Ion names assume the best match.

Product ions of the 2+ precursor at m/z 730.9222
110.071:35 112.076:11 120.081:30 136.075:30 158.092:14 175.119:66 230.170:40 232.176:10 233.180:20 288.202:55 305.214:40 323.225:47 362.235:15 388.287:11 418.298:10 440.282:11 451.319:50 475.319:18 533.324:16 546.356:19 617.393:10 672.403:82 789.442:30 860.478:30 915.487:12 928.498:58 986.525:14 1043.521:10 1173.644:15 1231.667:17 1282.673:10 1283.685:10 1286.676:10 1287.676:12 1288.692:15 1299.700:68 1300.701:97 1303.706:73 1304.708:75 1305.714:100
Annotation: y1+ at 175.119; y2+ at 288.202; y6+ at 672.403; y9+ at 915.487; y10+ at 986.525; b1+ at 362.235; b2+ at 475.319; b3+ at 546.356; b4+ at 617.393; b6+ at 789.442; b7+ at 860.478; b10+ at 1173.644; y1-NH3+ at 158.092; cleaved tag at 305.214
Assignment: [TMTpro]-GLAAGDAIAEIR
Chance of being right: 0.99
Other contenders: none
Modified residues: a TMTpro tag on the N-terminus
Formula: C57[13C]7H110N16[15N]2O20
Calculated monoisotopic mass: 1459.8319 Da
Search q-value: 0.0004
Source protein: Dual specificity protein phosphatase 23 (DUSP23, Q9BVJ7)
Protein positions: 115-126
Species: Homo sapiens
Residues the ladder does not order: G5-D6, I8-E10

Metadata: Biological source: Homo sapiens. enzyme=trypsin. Which instrument and fragmentation? Orbitrap Exploris 480 and HCD.